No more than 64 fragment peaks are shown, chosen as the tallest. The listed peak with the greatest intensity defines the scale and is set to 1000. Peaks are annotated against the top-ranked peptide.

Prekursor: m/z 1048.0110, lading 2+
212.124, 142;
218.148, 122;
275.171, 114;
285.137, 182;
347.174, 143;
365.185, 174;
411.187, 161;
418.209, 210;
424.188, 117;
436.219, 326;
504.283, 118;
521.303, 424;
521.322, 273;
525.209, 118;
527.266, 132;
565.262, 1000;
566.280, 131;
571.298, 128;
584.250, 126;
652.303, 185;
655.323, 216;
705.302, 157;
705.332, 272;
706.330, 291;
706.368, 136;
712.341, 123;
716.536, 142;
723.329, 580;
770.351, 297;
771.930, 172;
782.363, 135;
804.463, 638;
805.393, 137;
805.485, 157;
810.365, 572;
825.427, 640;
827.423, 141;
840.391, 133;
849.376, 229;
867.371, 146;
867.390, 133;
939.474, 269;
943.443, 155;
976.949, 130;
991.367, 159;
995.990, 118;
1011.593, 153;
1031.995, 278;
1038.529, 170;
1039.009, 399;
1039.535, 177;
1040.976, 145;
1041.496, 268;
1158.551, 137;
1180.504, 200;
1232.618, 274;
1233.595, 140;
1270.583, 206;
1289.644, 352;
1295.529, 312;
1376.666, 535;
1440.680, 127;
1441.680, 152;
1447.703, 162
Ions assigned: 218.15 -> y2+ +AK, 770.35 -> y6+, 1270.58 -> y10+, 1440.68 -> y12+ +GI, 285.14 -> b2+ +HF, 527.27 -> b4+ +IE, 655.32 -> b5+ +Q, 712.34 -> b6+ +G, 825.43 -> b7+ +I, 939.47 -> b8+ +N, 1038.53 -> b9+ +V, 840.39 -> y14-H2O++, 805.39 -> b13-H2O++, 849.38 -> b14-NH3++, 1039.01 -> precursor-H2O++, 1039.54 -> b9+ M+1, 1441.68 -> y12+ M+1
Best hit: HFIEQGINVC[Propionamide]LC[Propionamide]QSYAK (99%)
Modified residues: propionamide on C10 and propionamide on C12 | Formula: C92H143N25O27S2 | Calculated mass: 2094.0027 Da | Intensity explained: 25% | Bonds covered: 9 of 16 | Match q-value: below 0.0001 | Protein: Aspartate aminotransferase, mitochondrial (GOT2, P00505) | Protein positions: 263-279 | Protein's organism: Homo sapiens | Neutral mass: 2094.007 Da | Stretches of unproven order: H1-F2, I3-E4, C10-L11, C12-Y15, A16-K17

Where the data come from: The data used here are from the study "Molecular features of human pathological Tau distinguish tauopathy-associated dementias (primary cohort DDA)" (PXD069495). The sample was sourced from Homo sapiens. Sample conditions: material: cerebral cortex; clinical group: chronic traumatic encephalopathy; extract: sarkosyl-insoluble fraction. Peptides were produced with trypsin as the protease. Source instrument: timsTOF Pro.